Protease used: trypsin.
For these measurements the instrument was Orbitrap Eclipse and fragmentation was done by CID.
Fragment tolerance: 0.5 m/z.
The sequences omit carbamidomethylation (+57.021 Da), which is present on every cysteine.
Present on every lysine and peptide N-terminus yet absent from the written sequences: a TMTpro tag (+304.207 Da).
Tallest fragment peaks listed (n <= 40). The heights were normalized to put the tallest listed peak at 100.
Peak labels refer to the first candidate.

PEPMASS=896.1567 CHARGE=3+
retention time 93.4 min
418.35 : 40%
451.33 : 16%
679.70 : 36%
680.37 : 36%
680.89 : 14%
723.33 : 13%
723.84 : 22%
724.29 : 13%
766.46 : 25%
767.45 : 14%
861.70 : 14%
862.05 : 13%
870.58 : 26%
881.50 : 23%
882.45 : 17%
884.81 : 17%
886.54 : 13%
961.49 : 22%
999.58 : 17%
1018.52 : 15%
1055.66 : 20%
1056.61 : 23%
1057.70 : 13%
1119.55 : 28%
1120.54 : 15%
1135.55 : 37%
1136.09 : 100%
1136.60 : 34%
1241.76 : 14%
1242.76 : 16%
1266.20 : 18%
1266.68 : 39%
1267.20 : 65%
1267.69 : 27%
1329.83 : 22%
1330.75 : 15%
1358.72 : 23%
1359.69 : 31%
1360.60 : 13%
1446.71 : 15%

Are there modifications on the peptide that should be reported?
No reportable modification.

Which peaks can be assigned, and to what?
* 451.33 = y1
* 766.46 = y3
* 881.50 = y4
* 1018.52 = y5
* 1119.55 = y6
* 1358.72 = y9
* 679.70 = y9++
* 723.84 = y10++
* 1135.55 = y18++
* 418.35 = b1
* 1055.66 = b8
* 1241.76 = b9
* 961.49 = b16++
* 767.45 = y3 isotope
* 882.45 = y4 isotope
* 1120.54 = y6 isotope

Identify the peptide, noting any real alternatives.
LPGIAELGWSPAATHDWEK - 99%

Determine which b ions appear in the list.
b1, b8, b9 and b16.